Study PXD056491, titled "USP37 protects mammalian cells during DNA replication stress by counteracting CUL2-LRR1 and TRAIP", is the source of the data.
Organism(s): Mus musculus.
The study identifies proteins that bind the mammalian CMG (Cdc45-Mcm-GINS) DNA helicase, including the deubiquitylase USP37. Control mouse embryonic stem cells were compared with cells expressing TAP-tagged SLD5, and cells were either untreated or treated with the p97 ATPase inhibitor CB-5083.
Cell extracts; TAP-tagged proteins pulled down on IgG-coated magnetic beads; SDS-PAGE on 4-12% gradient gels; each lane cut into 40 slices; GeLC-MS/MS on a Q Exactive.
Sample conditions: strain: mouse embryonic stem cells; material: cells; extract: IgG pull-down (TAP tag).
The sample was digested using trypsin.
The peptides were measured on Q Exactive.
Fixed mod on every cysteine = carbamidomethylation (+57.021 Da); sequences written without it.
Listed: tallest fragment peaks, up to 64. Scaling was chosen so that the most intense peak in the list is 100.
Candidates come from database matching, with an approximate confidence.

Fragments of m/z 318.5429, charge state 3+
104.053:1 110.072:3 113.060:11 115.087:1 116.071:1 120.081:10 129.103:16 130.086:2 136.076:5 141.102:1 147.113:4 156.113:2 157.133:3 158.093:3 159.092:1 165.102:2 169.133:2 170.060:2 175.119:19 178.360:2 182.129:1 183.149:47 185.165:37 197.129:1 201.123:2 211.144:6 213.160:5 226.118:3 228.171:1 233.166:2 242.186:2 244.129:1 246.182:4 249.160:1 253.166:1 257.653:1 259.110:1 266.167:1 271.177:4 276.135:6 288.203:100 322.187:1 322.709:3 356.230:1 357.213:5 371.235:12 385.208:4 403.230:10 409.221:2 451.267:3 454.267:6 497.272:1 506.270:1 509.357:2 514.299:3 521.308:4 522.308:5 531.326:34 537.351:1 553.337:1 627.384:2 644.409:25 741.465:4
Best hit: IVPIKDIR
Conf.: 99%
Modified residues: none | Chemical formula: C44H80N12O11 | Calculated mass: 952.6070 Da | Precursor error: -0.1 ppm | Matched intensity: 74% | Measured neutral mass: 952.607 Da | Order taken from the database: I1-V2
Explained peaks:
104.053 1 n/a
110.072 3 n/a
113.060 11 n/a
115.087 1 n/a
116.071 1 n/a
120.081 10 n/a
129.103 16 n/a
130.086 2 n/a
136.076 5 n/a
141.102 1 n/a
147.113 4 n/a
156.113 2 n/a
157.133 3 n/a
158.093 3 y1-NH3
159.092 1 n/a
165.102 2 n/a
169.133 2 internal VP-CO
170.060 2 n/a
175.119 19 y1
178.360 2 n/a
182.129 1 n/a
183.149 47 internal PI-CO
185.165 37 a2
197.129 1 internal VP
201.123 2 n/a
211.144 6 internal PI
213.160 5 b2
226.118 3 n/a
228.171 1 n/a
233.166 2 n/a
242.186 2 internal IK
244.129 1 internal KD
246.182 4 n/a
249.160 1 n/a
253.166 1 n/a
257.653 1 y4-NH3(2+)
259.110 1 n/a
266.167 1 y4(2+)
271.177 4 y2-NH3
276.135 6 n/a
288.203 100 y2
322.187 1 n/a
322.709 3 y5(2+)
356.230 1 n/a
357.213 5 internal IKD
371.235 12 y6(2+)
385.208 4 n/a
403.230 10 y3
409.221 2 n/a
451.267 3 n/a
454.267 6 internal PIKD
497.272 1 n/a
506.270 1 n/a
509.357 2 n/a
514.299 3 y4-NH3
521.308 4 n/a
522.308 5 n/a
531.326 34 y4
537.351 1 n/a
553.337 1 n/a
627.384 2 y5-NH3
644.409 25 y5
741.465 4 y6